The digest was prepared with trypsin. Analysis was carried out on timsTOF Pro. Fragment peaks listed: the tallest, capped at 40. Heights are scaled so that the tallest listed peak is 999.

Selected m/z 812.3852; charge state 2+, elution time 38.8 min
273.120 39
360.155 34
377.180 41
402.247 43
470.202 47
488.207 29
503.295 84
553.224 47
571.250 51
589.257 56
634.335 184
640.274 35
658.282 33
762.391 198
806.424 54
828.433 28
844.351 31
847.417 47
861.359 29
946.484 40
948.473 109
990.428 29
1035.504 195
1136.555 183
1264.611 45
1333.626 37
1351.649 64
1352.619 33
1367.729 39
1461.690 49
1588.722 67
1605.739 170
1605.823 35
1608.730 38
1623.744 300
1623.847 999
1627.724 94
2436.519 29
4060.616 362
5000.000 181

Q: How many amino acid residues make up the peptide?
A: 14 residues long.

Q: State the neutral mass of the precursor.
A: The m/z less the proton mass (1.00728), all multiplied by 2, is 1622.756 Da.

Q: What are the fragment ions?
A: b3 at 273.120 | b4 at 360.155 | y3 at 402.247 | b5-H2O at 470.202 | b5 at 488.207 | y4 at 503.295 | b6-H2O at 571.250 | b6 at 589.257 | y5 at 634.335 | b7-H2O at 658.282 | y6 at 762.391 | b8-H2O at 844.351 | y7 at 948.473 | b9 at 990.428 | y8 at 1035.504 | y9 at 1136.555 | y10 at 1264.611 | y11-H2O at 1333.626 | y11 at 1351.649 | y12-H2O at 1461.690

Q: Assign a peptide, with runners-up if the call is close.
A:
1. SGQSQTSWQMTNLR 0.99

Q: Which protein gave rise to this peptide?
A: Purple acid phosphatase (EDS130_LOCUS31115, A0A815EHJ3, Adineta ricciae), residues 112 to 125 (not unique: other genes encoding it, 3).

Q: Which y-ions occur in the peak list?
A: y3, y4, y5, y6, y7, y8, y9, y10 and y11.

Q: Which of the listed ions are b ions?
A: b3, b4, b5, b6 and b9.

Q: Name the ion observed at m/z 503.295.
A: Identity of m/z 503.295: y4 - the last 4 residues (TNLR), charge 1+.